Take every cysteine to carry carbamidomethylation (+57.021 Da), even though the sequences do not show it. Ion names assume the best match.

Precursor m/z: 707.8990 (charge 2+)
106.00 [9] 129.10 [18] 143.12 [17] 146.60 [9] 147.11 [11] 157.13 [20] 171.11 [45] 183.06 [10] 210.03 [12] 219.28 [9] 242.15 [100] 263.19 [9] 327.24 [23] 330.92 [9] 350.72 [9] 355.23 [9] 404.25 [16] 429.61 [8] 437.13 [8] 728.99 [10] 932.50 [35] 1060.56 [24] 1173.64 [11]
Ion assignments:
242.15 → b3
171.11 → b2
932.50 → y9
1060.56 → y10
327.24 → a4
129.10 → y1-H2O
143.12 → a2
404.25 → y4
147.11 → y1
1173.64 → y11
355.23 → b4
Top candidate: VAAIQAEEAKLSGK
Est. probability: 90%
Not ruled out: nothing close
Modified residues: none
Formula: C61H107N17O21
Explained intensity: 72%
Protein: Uncharacterized protein (LtaPh_1500700, A0A640KBX9)
Protein positions: 160-173
Order not fixed by the main ion series: V1-A2, A6-K10, L11-G13

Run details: Species listed for the study: Leishmania tarentolae and Trypanosoma cruzi cruzi. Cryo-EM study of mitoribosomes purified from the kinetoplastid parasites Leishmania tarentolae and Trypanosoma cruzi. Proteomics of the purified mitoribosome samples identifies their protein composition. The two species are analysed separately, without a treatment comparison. Proteins were subjected to digestion with trypsin. Measurements were performed with Q Exactive as the instrument.